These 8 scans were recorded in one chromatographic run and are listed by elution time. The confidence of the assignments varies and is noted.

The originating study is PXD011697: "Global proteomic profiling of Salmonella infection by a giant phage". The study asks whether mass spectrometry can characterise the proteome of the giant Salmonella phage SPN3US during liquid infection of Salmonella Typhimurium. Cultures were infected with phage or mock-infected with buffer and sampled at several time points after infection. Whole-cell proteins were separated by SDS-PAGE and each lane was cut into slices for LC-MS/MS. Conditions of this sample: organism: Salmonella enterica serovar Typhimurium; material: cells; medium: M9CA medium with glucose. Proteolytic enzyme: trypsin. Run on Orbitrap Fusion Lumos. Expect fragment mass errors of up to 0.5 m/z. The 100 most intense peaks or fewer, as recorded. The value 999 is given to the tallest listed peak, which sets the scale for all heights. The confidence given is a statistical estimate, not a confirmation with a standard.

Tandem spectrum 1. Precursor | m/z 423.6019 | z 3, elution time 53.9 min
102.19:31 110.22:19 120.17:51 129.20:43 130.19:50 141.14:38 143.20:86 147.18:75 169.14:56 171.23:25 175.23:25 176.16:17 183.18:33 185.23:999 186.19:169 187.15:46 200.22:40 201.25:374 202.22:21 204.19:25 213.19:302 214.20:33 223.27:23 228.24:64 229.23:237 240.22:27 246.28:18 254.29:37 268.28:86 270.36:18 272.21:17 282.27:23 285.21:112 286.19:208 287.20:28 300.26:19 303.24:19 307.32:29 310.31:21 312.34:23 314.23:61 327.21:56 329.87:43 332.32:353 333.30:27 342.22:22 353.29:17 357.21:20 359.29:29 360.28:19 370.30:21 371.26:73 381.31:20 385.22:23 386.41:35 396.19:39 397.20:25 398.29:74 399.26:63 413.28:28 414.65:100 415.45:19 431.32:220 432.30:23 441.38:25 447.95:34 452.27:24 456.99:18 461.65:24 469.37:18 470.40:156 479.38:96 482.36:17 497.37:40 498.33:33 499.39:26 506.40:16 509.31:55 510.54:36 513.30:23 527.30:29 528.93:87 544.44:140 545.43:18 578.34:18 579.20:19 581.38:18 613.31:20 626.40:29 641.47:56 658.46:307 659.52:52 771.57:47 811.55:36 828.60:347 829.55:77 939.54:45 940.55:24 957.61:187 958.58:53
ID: VIVEGINLVK[Carbamidomethyl]K
Probability: 0.70
Lower-ranked matches: something else (0.30)
Fragment assignments: 147.18 = y1+, 332.32 = y2+, 431.32 = y3+, 544.44 = y4+, 658.46 = y5+, 329.87 = y5++, 771.57 = y6+, 386.41 = y6++, 828.60 = y7+, 414.65 = y7++, 957.61 = y8+, 479.38 = y8++, 528.93 = y9++, 213.19 = b2+, 312.34 = b3+, 441.38 = b4+, 470.40 = y8-H2O++, 185.23 = a2+, 432.30 = y3+ isotope, 545.43 = y4+ isotope, 659.52 = y5+ isotope, 829.55 = y7+ isotope, 958.58 = y8+ isotope

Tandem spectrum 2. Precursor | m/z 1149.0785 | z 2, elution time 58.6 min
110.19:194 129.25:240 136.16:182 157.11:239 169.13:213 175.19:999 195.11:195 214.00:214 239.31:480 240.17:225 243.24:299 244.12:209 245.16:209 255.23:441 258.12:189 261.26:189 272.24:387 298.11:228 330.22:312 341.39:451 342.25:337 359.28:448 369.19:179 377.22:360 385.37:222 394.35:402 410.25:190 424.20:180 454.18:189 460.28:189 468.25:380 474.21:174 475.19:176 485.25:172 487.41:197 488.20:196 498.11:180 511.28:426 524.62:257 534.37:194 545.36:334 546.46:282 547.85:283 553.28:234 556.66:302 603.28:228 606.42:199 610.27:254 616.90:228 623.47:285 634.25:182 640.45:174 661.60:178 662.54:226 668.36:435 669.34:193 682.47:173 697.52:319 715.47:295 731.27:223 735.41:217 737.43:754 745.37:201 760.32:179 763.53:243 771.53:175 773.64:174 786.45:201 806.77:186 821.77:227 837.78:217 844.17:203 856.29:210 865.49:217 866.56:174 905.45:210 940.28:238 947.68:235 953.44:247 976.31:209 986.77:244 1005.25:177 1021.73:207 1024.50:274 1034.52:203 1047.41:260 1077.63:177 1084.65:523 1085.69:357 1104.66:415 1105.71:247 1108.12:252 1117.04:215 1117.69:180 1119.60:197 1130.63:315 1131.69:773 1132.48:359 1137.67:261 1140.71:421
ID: none found

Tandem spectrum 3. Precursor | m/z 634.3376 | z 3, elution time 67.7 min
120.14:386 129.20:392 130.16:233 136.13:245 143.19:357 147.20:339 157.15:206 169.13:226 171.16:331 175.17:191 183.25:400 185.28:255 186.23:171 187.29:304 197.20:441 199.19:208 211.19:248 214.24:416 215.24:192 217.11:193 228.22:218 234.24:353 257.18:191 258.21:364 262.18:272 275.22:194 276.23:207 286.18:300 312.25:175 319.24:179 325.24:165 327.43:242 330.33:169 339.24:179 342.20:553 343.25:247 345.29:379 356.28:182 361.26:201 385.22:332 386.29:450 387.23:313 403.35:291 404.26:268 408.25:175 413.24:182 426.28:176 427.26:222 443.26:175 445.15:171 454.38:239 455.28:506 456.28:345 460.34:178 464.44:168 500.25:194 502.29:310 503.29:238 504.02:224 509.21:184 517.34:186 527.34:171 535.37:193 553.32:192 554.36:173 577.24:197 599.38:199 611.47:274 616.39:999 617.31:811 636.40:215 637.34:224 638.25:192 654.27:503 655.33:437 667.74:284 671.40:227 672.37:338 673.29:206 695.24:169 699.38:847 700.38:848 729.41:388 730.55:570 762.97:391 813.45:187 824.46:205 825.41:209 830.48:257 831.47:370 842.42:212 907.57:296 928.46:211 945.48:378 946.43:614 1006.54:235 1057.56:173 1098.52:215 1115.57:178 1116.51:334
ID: QINSQTLGLDTLN[Deamidated]VQQK
Probability: 0.75
Lower-ranked matches: QINSQTLGLDTLNVQ[Deamidated]QK (0.15)
Fragment assignments for the leading candidate: 147.20 = y1+, 275.22 = y2+, 403.35 = y3+, 502.29 = y4+, 730.55 = y6+, 831.47 = y7+, 946.43 = y8+, 1116.51 = y10+, 830.48 = y15++, 356.28 = b3+, 443.26 = b4+, 672.37 = b6+, 842.42 = b8+, 700.38 = b13++, 129.20 = y1-H2O+, 257.18 = y2-H2O+, 385.22 = y3-H2O+, 813.45 = y7-H2O+, 553.32 = b5-H2O+, 214.24 = a2+

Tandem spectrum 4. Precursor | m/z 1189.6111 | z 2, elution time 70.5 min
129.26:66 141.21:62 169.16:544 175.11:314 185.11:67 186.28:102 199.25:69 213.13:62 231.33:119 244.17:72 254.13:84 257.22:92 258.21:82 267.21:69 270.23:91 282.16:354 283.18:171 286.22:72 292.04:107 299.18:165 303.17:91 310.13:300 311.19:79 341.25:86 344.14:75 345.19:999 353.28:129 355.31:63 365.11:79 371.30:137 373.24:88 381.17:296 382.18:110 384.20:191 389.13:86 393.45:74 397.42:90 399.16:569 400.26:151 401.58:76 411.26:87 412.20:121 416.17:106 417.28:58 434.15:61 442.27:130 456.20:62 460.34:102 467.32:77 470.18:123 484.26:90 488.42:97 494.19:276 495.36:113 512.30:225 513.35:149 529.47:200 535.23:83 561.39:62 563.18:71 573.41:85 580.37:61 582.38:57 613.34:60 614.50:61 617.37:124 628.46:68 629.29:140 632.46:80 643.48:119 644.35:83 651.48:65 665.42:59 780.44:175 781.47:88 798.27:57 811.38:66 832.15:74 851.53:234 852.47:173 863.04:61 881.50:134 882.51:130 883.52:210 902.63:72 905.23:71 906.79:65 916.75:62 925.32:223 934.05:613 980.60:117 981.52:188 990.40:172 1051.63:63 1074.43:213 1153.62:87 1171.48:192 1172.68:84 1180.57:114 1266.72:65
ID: ETPALPSNLTSNTAEAHNLLQR with an M+1 precursor
Probability: 0.85
Lower-ranked matches: ETPALPSN[Deamidated]LTSNTAEAHNLLQR (0.10)
Cleavages seen: 12 of 21
Fragment assignments for the leading candidate: 175.11 = y1+, 303.17 = y2+, 416.17 = y3+, 529.47 = y4+, 643.48 = y5+, 780.44 = y6+, 851.53 = y7+, 980.60 = y8+, 1051.63 = y9+, 1266.72 = y11+, 399.16 = b4+, 512.30 = b5+, 286.22 = y2-NH3+, 213.13 = b2-H2O+, 310.13 = b3-H2O+, 381.17 = b4-H2O+, 494.19 = b5-H2O+, 371.30 = a4+, 484.26 = a5+, 382.18 = b4-H2O+ isotope, 400.26 = b4+ isotope, 495.36 = b5-H2O+ isotope, 781.47 = y6+ isotope

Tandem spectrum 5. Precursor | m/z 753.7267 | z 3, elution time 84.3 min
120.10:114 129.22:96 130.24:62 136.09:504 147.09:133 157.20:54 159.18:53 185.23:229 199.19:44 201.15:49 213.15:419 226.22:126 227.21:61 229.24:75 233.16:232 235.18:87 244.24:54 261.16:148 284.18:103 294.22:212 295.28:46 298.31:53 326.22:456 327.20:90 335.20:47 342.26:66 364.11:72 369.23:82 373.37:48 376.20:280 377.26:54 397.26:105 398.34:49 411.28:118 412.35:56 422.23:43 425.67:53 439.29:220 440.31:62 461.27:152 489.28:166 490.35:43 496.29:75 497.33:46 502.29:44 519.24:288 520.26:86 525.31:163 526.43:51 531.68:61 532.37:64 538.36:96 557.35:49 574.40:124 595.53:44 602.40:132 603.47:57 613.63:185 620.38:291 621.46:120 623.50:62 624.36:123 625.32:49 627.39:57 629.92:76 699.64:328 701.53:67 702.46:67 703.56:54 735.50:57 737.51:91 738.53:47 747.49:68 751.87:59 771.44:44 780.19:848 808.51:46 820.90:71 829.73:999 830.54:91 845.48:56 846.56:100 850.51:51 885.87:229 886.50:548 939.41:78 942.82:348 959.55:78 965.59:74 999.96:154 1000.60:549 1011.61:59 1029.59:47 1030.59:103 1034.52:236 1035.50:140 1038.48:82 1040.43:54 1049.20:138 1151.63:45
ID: YPDLLVGVRPN[Deamidated]GLEDTPQFK
Probability: 0.90
Lower-ranked matches: none in contention
Cleavages seen: 13 of 19
Fragment assignments: 147.09 = y1+, 294.22 = y2+, 422.23 = y3+, 519.24 = y4+, 620.38 = y5+, 735.50 = y6+, 1034.52 = y9+, 780.19 = y14++, 829.73 = y15++, 885.87 = y16++, 942.82 = y17++, 999.96 = y18++, 699.64 = y19+++, 261.16 = b2+, 376.20 = b3+, 489.28 = b4+, 602.40 = b5+, 701.53 = b6+, 613.63 = b11++, 129.22 = y1-H2O+, 502.29 = y4-NH3+, 959.55 = y8-H2O+, 233.16 = a2+, 461.27 = a4+, 574.40 = a5+, 120.10 = imm(F), 136.09 = imm(Y), 377.26 = b3+ isotope, 490.35 = b4+ isotope, 520.26 = y4+ isotope, 603.47 = b5+ isotope, 621.46 = y5+ isotope, 1035.50 = y9+ isotope

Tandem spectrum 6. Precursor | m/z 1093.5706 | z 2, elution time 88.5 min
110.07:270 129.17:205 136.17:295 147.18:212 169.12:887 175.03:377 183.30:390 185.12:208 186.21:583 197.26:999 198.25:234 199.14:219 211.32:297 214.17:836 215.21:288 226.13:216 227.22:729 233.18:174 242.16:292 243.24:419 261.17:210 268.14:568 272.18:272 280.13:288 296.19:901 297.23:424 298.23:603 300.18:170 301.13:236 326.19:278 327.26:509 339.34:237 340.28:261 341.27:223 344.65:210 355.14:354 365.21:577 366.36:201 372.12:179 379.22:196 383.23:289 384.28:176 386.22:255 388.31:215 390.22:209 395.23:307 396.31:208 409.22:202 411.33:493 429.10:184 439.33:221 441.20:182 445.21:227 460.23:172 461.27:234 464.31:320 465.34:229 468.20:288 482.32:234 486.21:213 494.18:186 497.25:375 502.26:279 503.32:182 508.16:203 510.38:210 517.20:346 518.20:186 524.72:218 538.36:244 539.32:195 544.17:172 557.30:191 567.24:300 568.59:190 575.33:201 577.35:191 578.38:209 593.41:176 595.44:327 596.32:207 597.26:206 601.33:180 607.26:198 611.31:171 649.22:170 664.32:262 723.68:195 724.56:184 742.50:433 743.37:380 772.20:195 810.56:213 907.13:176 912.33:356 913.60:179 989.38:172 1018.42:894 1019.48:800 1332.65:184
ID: LEPVVSVLQSDPEQFEQLK with an M+1 precursor
Probability: 0.75
Lower-ranked matches: LEPVVSVLQSDPEQ[Deamidated]FEQLK (0.10); something else (0.15)
Fragment assignments for the leading candidate: 147.18 = y1+, 388.31 = y3+, 517.20 = y4+, 664.32 = y5+, 1018.42 = y8+, 567.24 = y9++, 243.24 = b2+, 340.28 = b3+, 439.33 = b4+, 538.36 = b5+, 242.16 = y2-H2O+, 607.26 = b6-H2O+

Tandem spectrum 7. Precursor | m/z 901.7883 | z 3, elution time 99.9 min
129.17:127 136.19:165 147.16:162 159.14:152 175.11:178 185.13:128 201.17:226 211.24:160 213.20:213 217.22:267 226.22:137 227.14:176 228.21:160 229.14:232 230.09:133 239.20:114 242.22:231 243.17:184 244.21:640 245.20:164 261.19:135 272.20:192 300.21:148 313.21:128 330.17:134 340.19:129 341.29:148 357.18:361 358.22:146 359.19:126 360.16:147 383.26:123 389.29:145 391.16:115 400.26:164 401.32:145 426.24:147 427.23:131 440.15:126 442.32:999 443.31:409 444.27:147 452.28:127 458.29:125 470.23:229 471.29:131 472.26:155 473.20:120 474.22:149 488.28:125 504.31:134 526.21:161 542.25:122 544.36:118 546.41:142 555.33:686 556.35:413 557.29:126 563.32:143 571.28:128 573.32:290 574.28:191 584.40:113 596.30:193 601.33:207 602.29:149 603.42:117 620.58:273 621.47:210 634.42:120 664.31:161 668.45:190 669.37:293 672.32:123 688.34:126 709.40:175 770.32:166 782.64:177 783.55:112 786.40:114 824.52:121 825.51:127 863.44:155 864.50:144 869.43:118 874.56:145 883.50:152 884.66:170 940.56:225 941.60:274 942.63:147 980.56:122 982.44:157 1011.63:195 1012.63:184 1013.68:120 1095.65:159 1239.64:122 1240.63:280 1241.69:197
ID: SEISALYVEDN[Deamidated]IEPMAGTNIIPGLR
Probability: 0.55
Lower-ranked matches: SEISALYVEDNIEPMAGTN[Deamidated]IIPGLR (0.25); something else (0.20)
Fragment assignments for the leading candidate: 175.11 = y1+, 442.32 = y4+, 555.33 = y5+, 668.45 = y6+, 782.64 = y7+, 883.50 = y8+, 940.56 = y9+, 1011.63 = y10+, 1239.64 = y12+, 620.58 = y12++, 330.17 = b3+, 488.28 = b5+, 601.33 = b6+, 863.44 = b8+, 470.23 = b5-H2O+, 573.32 = a6+, 136.19 = imm(Y), 443.31 = y4+ isotope, 783.55 = y7+ isotope

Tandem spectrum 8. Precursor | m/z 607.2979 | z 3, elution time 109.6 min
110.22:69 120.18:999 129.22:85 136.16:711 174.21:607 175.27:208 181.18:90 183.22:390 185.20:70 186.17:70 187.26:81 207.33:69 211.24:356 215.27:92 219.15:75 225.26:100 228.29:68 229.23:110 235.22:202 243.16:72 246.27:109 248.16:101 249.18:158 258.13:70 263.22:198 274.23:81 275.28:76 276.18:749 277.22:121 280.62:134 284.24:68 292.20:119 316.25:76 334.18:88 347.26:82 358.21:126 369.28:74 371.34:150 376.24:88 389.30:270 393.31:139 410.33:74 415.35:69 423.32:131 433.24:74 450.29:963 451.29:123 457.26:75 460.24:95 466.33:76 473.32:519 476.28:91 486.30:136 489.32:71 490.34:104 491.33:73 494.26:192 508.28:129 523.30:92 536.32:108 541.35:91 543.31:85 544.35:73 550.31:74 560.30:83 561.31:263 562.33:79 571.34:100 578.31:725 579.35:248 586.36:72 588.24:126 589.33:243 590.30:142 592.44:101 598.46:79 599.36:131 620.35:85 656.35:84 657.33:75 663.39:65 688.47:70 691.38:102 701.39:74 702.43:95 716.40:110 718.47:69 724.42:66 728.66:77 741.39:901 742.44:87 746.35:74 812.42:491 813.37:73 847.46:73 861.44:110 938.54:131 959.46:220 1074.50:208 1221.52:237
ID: GW[Dioxidation]LPLFDFAYQGFAR
Probability: 0.90
Lower-ranked matches: none in contention
Cleavages seen: 12 of 14
Fragment assignments: 246.27 = y2+, 393.31 = y3+, 450.29 = y4+, 578.31 = y5+, 741.39 = y6+, 812.42 = y7+, 959.46 = y8+, 1074.50 = y9+, 1221.52 = y10+, 716.40 = y12++, 276.18 = b2+, 389.30 = b3+, 486.30 = b4+, 599.36 = b5+, 746.35 = b6+, 861.44 = b7+, 376.24 = y3-NH3+, 433.24 = y4-NH3+, 560.30 = y5-H2O+, 561.31 = y5-NH3+, 724.42 = y6-NH3+, 258.13 = b2-H2O+, 248.16 = a2+, 571.34 = a5+, 120.18 = imm(F), 136.16 = imm(Y), 451.29 = y4+ isotope, 562.33 = y5-NH3+ isotope, 579.35 = y5+ isotope, 742.44 = y6+ isotope, 813.37 = y7+ isotope